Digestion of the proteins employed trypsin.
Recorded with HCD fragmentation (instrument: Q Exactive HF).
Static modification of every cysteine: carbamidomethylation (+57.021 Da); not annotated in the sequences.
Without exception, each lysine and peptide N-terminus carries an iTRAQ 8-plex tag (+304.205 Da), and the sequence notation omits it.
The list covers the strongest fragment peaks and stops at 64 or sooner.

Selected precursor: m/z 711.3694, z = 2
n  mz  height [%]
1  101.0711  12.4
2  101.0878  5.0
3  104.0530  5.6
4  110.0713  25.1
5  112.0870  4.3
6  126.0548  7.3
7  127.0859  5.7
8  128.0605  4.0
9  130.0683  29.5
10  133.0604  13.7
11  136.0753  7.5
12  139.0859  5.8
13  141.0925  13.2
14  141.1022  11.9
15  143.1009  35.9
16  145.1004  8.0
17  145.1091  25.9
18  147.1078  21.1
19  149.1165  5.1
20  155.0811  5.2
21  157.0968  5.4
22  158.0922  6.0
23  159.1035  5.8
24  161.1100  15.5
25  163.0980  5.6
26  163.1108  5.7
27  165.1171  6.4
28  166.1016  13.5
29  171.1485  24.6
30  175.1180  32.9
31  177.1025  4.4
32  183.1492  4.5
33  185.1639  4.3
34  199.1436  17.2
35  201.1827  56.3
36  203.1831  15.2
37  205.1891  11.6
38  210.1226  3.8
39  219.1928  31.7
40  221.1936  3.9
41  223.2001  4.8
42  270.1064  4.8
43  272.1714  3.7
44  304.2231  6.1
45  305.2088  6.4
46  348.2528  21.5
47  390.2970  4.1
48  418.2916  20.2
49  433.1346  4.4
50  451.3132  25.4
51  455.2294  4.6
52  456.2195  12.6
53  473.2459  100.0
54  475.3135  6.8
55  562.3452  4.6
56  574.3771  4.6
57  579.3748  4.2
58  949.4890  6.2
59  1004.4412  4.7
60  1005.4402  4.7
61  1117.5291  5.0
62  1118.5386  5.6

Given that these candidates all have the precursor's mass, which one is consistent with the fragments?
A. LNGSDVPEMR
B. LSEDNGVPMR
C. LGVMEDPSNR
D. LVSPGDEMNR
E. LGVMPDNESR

C

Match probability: 0.99
Fragment annotation:
| m/z | ion |
|---|---|
| 473.2459 | y4 |
| 175.1180 | y1 |
| 418.2916 | b1 |
| 456.2195 | y4-NH3 |
| 475.3135 | b2 |
| 305.2088 | intact tag |
| 949.4890 | b6 |
| 158.0922 | y1-NH3 |
| 104.0530 | M immonium |
| 1005.4402 | y9 13C |
| 1004.4412 | y9 |
| 455.2294 | y4-H2O |
| 574.3771 | b3 |
| 112.0870 | R-NH3 immonium |
| 390.2970 | a1 |